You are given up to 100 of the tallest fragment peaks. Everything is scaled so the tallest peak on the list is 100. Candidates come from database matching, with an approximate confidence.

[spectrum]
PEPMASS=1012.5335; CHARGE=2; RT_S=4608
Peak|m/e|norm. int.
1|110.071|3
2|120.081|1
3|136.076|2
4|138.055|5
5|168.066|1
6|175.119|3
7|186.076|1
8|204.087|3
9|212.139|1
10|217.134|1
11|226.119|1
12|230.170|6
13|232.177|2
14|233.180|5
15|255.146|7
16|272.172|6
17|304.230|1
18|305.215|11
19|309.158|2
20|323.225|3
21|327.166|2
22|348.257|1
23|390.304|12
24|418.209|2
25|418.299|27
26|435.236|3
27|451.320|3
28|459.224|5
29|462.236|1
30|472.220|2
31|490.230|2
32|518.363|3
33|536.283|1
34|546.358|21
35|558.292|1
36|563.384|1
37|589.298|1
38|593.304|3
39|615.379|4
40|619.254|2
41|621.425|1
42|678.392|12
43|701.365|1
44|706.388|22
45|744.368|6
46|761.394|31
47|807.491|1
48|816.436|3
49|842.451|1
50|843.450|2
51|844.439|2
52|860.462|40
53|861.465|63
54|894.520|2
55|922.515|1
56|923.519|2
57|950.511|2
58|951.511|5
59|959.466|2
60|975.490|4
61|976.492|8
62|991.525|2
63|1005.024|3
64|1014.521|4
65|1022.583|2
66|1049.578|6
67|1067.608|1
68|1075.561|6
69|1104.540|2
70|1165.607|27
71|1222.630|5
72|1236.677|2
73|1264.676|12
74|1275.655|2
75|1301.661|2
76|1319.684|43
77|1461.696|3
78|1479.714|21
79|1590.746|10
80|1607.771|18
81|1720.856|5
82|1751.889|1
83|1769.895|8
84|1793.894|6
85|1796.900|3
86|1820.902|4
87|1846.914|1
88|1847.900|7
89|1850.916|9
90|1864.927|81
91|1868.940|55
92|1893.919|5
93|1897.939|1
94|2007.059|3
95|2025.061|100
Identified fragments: 175.119 = y1 | 272.172 = y2 | 435.236 = y3 | 536.283 = y4 | 593.304 = y5 | 761.394 = y7 | 860.462 = y8 | 975.490 = y9 | 418.299 = b1 | 546.358 = b2 | 706.388 = b3 | 950.511 = b5 | 1049.578 = b6 | 255.146 = y2-NH3 | 418.209 = y3-NH3 | 744.368 = y7-NH3 | 842.451 = y8-H2O | 1301.661 = y12-NH3 | 1461.696 = y13-NH3 | 390.304 = a1 | 518.363 = a2 | 678.392 = a3 | 922.515 = a5 | 226.119 = int. PAG | 327.166 = int. PAGT | 459.224 = int. PFVD | 490.230 = int. PAGTY | 558.292 = int. PFVDV | 120.081 = imm. F | 136.076 = imm. Y | 305.215 = whole tag
Candidate: [TMTpro]-LQC[Carbamidomethyl]PFVDVPAGTYPR
Certainty: 0.99
Mods: a TMTpro tag on the N-terminus and carbamidomethylation on C3; Formula: C86[13C]7H143N21[15N]2O25S; Mass error: +0.1 ppm; Intensity explained: 29%; Backbone bonds with an ion: 12 of 14; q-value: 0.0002; Species: Rattus norvegicus; Order taken from the database: P4-F5, P9-A10

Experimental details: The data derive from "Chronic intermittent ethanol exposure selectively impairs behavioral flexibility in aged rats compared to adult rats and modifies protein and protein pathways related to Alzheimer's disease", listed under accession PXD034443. This sample is of Rattus norvegicus origin. The sample: material: hippocampus; time: aged (70 weeks old at start); tmt mix: ethanol gavage and water gavage rats; fraction: 7. The peptides result from digestion with trypsin. Run on Q Exactive HF.